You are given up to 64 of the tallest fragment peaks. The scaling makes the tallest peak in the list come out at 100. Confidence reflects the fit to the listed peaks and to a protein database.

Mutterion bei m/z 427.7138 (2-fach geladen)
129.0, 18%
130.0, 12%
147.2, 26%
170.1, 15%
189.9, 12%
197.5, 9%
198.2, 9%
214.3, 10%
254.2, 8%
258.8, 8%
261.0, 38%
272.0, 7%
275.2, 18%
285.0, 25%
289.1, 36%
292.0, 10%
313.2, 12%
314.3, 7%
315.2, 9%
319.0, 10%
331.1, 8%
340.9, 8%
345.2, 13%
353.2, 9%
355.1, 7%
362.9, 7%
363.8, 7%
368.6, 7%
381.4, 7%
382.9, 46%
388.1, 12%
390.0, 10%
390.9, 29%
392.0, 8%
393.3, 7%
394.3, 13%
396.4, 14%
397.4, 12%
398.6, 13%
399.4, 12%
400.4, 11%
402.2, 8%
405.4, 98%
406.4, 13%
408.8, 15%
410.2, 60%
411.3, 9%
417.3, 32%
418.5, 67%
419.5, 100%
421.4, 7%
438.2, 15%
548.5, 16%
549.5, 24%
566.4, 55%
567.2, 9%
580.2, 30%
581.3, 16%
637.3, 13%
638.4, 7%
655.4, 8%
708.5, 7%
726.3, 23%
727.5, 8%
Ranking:
  C(+57.02)GAQKYK [low, 50%]
  QC(+57.02)QPPPK [very low, 10%]
The evidence is split between these peptides.
Neutral mass: 853.413 Da
Ion assignments (first sequence): 147.2 = y1, 261.0 = a3, 289.1 = b3, 417.3 = b4, 418.5 = precursor-H2O++, 421.4 = y3-NH3, 438.2 = y3, 566.4 = y4, 567.2 = y4 isotope, 637.3 = y5, 638.4 = y5 isotope, 708.5 = b6

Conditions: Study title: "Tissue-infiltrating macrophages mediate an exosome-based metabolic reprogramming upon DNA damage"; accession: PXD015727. The material is from Mus musculus. Sample details: run type: fraction series; material: bone marrow-derived macrophage conditioned medium; medium: serum-free medium; time: 24 hours culture; extract: SDS-PAGE gel slices, in-gel trypsin digest. For digestion, trypsin was used. Instrument = LTQ Orbitrap. MS2 resolution: low (0.5 m/z tolerance).